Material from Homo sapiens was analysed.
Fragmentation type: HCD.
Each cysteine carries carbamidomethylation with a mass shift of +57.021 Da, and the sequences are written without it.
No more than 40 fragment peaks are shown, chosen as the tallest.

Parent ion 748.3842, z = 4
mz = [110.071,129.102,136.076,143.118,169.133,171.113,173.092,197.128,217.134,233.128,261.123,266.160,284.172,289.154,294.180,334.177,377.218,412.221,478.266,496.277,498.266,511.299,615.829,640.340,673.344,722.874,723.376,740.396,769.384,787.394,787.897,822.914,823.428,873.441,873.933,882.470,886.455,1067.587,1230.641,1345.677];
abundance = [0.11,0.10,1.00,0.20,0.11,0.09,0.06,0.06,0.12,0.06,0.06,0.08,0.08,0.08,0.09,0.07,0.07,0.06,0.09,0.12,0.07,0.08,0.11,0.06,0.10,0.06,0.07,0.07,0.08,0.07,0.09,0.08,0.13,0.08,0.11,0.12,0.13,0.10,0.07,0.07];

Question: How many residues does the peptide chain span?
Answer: A total of 27 residues.

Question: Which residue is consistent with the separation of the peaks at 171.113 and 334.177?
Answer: Gap: 163.064 | Match: tyrosine (Y) | Residue mass: 163.063

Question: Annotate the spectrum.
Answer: 284.172 -> y2 +HK, 511.299 -> y4 +NL, 640.340 -> y5 +E, 769.384 -> y6 +E, 882.470 -> y7 +L, 1067.587 -> y9 +GK, 1230.641 -> y10 +Y, 615.829 -> y10++, 1345.677 -> y11 +D, 673.344 -> y11++, 722.874 -> y12++ +V, 787.394 -> y13++ +E, 822.914 -> y14++ +A, 873.441 -> y15++ +T, 886.455 -> y24+++, 171.113 -> b2 +GI, 334.177 -> b3 +Y, 129.102 -> y1-H2O, 266.160 -> y2-H2O, 143.118 -> a2, 169.133 -> PV-CO internal, 173.092 -> TA internal, 197.128 -> PV internal, 233.128 -> YP-CO internal, 261.123 -> YP internal, 294.180 -> PPV internal, 496.277 -> PPVTT internal, 110.071 -> Imm-H, 136.076 -> Imm-Y, 723.376 -> y12++ 13C, 787.897 -> y13++ 13C

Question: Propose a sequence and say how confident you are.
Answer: GIYPPVTTPFTATAEVDYGKLEENLHK
How sure: confident

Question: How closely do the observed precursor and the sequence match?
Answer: Compared with the calculated m/z (748.3841), the error amounts to +0.1 ppm.

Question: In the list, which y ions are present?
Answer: y2, y4, y5, y6, y7, y9, y10, y11, y12, y13, y14, y15 and y24.

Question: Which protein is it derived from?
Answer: 4-hydroxy-2-oxoglutarate aldolase, mitochondrial (HOGA1, Q86XE5), residues 37 to 63.